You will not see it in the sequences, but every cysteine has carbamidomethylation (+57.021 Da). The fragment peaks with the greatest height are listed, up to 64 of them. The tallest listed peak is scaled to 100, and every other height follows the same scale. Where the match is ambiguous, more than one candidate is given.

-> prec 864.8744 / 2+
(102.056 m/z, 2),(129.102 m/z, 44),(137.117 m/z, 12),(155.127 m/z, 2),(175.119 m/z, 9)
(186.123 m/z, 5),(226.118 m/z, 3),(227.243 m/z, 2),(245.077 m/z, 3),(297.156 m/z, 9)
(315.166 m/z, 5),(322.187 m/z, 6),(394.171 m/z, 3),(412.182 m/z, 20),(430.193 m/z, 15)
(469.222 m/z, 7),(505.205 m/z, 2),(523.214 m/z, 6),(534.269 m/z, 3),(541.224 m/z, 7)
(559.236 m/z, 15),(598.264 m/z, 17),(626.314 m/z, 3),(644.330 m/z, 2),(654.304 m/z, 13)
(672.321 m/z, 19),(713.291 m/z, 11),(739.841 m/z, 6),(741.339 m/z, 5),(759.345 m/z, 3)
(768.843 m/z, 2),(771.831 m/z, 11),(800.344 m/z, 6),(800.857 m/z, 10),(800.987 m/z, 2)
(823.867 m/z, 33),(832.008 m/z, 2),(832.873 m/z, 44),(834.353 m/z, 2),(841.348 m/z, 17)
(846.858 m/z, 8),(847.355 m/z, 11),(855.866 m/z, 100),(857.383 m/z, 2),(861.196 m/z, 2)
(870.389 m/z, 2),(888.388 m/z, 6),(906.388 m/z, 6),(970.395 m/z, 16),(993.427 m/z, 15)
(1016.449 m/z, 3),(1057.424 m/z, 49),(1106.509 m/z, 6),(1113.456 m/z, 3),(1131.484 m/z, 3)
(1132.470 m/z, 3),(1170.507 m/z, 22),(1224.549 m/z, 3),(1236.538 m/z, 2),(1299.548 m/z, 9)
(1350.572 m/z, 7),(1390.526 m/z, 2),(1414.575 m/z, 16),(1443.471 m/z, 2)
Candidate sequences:
- EGKDELSEQDEM(ox)FR 99%
Mods: oxidation on M12 | Theoretical neutral mass: 1727.7308 Da | Error: +2.0 ppm | Bonds covered: 13 of 13 | Protein match: V-set domain-containing T-cell activation inhibitor 1 (VTCN1, Q7Z7D3) | Location: 85-98 | Order taken from the database: none
Peak identities: parent-18(2+) = 855.87 | y8 = 1057.42 | parent-64(2+) = 832.87 | y9 = 1170.51 | b4-18 = 412.18 | b6 = 672.32 | y6 = 841.35 | y4 = 598.26 | y11 = 1414.58 | y7 = 970.40 | b4 = 430.19 | b5 = 559.24 | y8-64 = 993.43 | b6-18 = 654.30 | y12(2+) = 771.83 | y5 = 713.29 | y1 = 175.12 | y10 = 1299.55 | b3-18 = 297.16 | y3 = 469.22 | b5-18 = 541.22 | y11-64 = 1350.57 | y13(2+) = 800.34 | b8 = 888.39 | y12-64(2+) = 739.84 | y2 = 322.19 | y9-64 = 1106.51 | y7-64 = 906.39 | b7-18 = 741.34 | internal GK = 186.12 | b3 = 315.17 | b10 = 1131.48 | b10-18 = 1113.46 | b7 = 759.35 | internal DE = 245.08 | y4-64 = 534.27 | b9 = 1016.45 | b8-18 = 870.39 | a1 = 102.06 | b12-17 = 1390.53

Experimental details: The analysed material came from Homo sapiens. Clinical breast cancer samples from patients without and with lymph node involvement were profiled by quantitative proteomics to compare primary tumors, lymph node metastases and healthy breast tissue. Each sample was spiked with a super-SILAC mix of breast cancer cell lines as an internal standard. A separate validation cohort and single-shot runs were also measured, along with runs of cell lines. The peptides come from proteins digested with trypsin. Fragmentation was done with HCD.